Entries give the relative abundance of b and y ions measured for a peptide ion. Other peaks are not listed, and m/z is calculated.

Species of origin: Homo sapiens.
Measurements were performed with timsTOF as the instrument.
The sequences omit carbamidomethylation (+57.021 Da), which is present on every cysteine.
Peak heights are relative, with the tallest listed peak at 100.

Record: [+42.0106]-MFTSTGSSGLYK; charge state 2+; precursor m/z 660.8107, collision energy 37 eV
310.18 (25) <y2>
321.13 (100) <b2>
422.17 (27) <b3>
480.28 (27) <y4>
509.21 (29) <b4>
567.31 (28) <y5>
654.35 (23) <y6>
711.37 (81) <y7>
812.41 (28) <y8>
899.45 (54) <y9>
1000.49 (22) <y10>
1147.56 (29) <y11>

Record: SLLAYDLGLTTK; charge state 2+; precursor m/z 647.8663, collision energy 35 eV
201.12 (35) <b2>
248.16 (15) <y2>
314.21 (55) <b3>
349.21 (42) <y3>
385.24 (16) <b4>
462.29 (31) <y4>
519.31 (18) <y5>
548.31 (39) <b5>
632.40 (33) <y6>
663.33 (17) <b6>
747.42 (35) <y7>
910.49 (100) <y8>
981.53 (50) <y9>
1047.57 (5) <b10>
1094.61 (45) <y10>

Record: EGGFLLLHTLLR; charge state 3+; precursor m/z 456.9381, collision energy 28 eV
320.20 (100) <y5++>
376.74 (53) <y6++>
401.29 (23) <y3>
433.28 (79) <y7++>
489.83 (67) <y8++>
502.33 (84) <y4>
563.36 (33) <y9++>
591.87 (40) <y10++>
639.39 (96) <y5>
752.48 (53) <y6>
865.56 (23) <y7>
978.65 (11) <y8>

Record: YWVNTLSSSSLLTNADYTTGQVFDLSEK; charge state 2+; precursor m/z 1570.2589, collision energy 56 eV
591.30 (56) <y5>
664.31 (64) <b5>
951.46 (69) <b8>
1125.52 (100) <b10>
1687.78 (47) <y15>

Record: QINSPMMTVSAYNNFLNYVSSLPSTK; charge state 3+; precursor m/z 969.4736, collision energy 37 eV
242.15 (23) <b2>
248.16 (28) <y2>
335.19 (14) <y3>
356.19 (18) <b3>
432.25 (100) <y4>
443.22 (34) <b4>
491.27 (24) <y9++>
545.33 (37) <y5>
604.83 (26) <y11++>
632.36 (20) <y6>
671.32 (26) <b6>
678.36 (24) <y12++>
719.39 (50) <y7>
735.39 (27) <y13++>
802.36 (22) <b7>
818.46 (10) <y8>
873.94 (29) <y15++>
903.41 (16) <b8>
909.46 (12) <y16++>
952.97 (31) <y17++>
981.53 (19) <y9>
1002.47 (11) <b9>
1002.51 (18) <y18++>
1053.03 (24) <y19++>
1089.51 (17) <b10>
1095.57 (33) <y10>
1118.55 (26) <y20++>
1160.54 (13) <b11>
1208.65 (28) <y11>
1323.61 (11) <b12>
1333.14 (15) <y24++>
1355.72 (9) <y12>
1437.65 (11) <b13>
1469.76 (11) <y13>

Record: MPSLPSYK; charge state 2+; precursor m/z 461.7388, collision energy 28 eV
229.10 (2) <b2>
310.18 (11) <y2>
316.13 (3) <b3>
397.21 (14) <y3>
429.22 (3) <b4>
494.26 (100) <y4>
526.27 (1) <b5>
607.34 (24) <y5>
613.30 (3) <b6>
694.38 (63) <y6>
776.36 (1) <b7>
791.43 (93) <y7>

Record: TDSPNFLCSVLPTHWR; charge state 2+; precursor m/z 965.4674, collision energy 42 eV
361.20 (79) <y2>
498.26 (34) <y3>
599.30 (45) <y4>
662.28 (94) <b6>
696.36 (86) <y5>
775.36 (100) <b7>
809.44 (78) <y6>
995.54 (79) <y8>
1022.42 (86) <b9>
1155.57 (69) <y9>
1234.58 (39) <b11>
1268.66 (47) <y10>
1569.74 (42) <b14>
1626.82 (55) <y13>

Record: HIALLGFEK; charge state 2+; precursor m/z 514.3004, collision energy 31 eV
251.15 (27) <b2>
276.16 (10) <y2>
322.19 (10) <b3>
423.22 (20) <y3>
435.27 (20) <b4>
480.25 (28) <y4>
548.36 (17) <b5>
593.33 (27) <y5>
605.38 (25) <b6>
706.41 (7) <y6>
752.45 (11) <b7>
777.45 (100) <y7>
881.49 (12) <b8>
890.53 (56) <y8>

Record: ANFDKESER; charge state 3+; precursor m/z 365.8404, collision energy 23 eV
304.16 (33) <y2>
324.67 (77) <y5++>
382.18 (41) <y6++>
391.19 (42) <y3>
455.72 (68) <y7++>
461.20 (42) <b8++>
512.74 (51) <y8++>
520.24 (100) <y4>
648.33 (59) <y5>
763.36 (98) <y6>
910.43 (70) <y7>

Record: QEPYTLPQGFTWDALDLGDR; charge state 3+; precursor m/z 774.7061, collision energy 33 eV
258.11 (64) <b2>
290.15 (87) <y2>
347.17 (44) <y3>
355.16 (42) <b3>
460.25 (36) <y4>
518.22 (28) <b4>
530.76 (54) <y9++>
575.28 (53) <y5>
581.28 (56) <y10++>
619.27 (80) <b5>
654.81 (100) <y11++>
683.33 (26) <y12++>
688.36 (36) <y6>
732.36 (97) <b6>
747.35 (52) <y13++>
759.40 (64) <y7>
795.88 (38) <y14++>
829.41 (56) <b7>
852.42 (56) <y15++>
874.43 (82) <y8>
902.95 (68) <y16++>
957.47 (64) <b8>
984.48 (77) <y17++>
1014.49 (52) <b9>
1033.00 (46) <y18++>
1060.51 (39) <y9>
1161.55 (62) <y10>
1161.56 (25) <b10>
1262.61 (26) <b11>
1308.62 (21) <y11>
1365.64 (22) <y12>

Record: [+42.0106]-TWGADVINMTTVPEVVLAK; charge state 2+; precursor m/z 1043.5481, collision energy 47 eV
430.30 (65) <y4>
458.20 (44) <b4>
529.37 (100) <y5>
573.23 (84) <b5>
672.30 (73) <b6>
755.47 (54) <y7>
785.38 (95) <b7>
854.53 (41) <y8>
899.43 (95) <b8>
955.58 (33) <y9>
1030.47 (89) <b9>
1056.63 (37) <y10>
1187.67 (28) <y11>
1301.71 (92) <y12>
1414.80 (21) <y13>
1628.89 (94) <y15>

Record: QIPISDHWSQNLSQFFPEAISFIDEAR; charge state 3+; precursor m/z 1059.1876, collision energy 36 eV
242.15 (100) <b2>
246.16 (99) <y2>
452.29 (26) <b4>
490.23 (72) <y4>
603.31 (51) <y5>
624.32 (69) <y11++>
697.85 (74) <y12++>
817.90 (74) <b14++>
835.41 (71) <y14++>
837.41 (40) <y7>
891.43 (58) <b15++>
950.49 (44) <y8>
964.97 (68) <b16++>
992.49 (52) <y17++>
1013.49 (38) <b17++>
1021.53 (20) <y9>
1056.52 (97) <y18++>
1170.08 (98) <b20++>
1213.59 (60) <b21++>
1247.63 (43) <y11>
1306.62 (86) <b11>
1394.70 (27) <y12>
1467.71 (54) <y25++>
1541.76 (71) <y13>

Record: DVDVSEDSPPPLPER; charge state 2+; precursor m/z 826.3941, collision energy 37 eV
215.10 (39) <b2>
330.13 (60) <b3>
401.21 (100) <y3>
429.20 (17) <b4>
514.30 (48) <y4>
516.23 (33) <b5>
611.35 (38) <y5>
645.27 (33) <b6>
708.40 (48) <y6>
760.30 (30) <b7>
805.46 (90) <y7>
847.33 (55) <b8>
892.49 (28) <y8>
944.38 (36) <b9>
1007.52 (31) <y9>
1041.44 (22) <b10>
1136.56 (22) <y10>
1223.59 (44) <y11>
1251.57 (28) <b12>
1322.66 (24) <y12>
1348.63 (11) <b13>
1437.69 (17) <y13>